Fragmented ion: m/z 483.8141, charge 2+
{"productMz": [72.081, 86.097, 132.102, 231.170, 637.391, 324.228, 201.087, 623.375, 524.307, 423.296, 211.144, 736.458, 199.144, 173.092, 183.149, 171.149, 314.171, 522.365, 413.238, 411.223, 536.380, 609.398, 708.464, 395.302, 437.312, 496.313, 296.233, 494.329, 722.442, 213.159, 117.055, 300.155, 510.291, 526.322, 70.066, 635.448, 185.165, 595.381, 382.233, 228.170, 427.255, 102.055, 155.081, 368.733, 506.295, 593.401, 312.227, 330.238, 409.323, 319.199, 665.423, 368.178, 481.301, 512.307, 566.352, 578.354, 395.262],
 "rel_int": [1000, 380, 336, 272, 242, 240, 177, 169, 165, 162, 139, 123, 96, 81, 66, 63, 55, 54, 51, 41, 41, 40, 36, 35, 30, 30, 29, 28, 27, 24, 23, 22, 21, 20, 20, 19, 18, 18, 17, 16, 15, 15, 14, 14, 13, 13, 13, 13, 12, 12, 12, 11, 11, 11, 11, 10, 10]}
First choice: AELPIIVVL 0.99
Formula: C47H83N9O12; Share of listed intensity explained: 85%; Backbone bonds with an ion: 7 of 8; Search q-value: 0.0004; Taxon: Homo sapiens
Peak labels:
P immonium 70.066
V immonium 72.081
L/I immonium 86.097
E immonium 102.055
y1 132.102
int VV-CO 171.149
a2 173.092
int LP-CO 183.149
int VV 199.144
b2 201.087
int LP 211.144
y2-H2O 213.159
y2 231.170
y3-H2O 312.227
b3 314.171
int LPI 324.228
y3 330.238
b4 411.223
int PIIV 423.296
int LPII 437.312
a5 496.313
b5-H2O 506.295
int PIIVV 522.365
b5 524.307
a6 609.398
b6 637.391
a7 708.464
b7 736.458

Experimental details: Biological source: Homo sapiens. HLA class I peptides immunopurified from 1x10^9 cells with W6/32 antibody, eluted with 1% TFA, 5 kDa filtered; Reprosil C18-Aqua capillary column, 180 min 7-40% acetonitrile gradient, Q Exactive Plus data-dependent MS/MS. The sample: strain: HMy2.C1R transfected with HLA-B*40:02; material: B lymphoblastoid cells; extract: HLA class I-bound peptides (W6/32 immunoaffinity, acid elution). These peptides were analyzed without prior protease digestion. The technique used to fragment the peptides was HCD.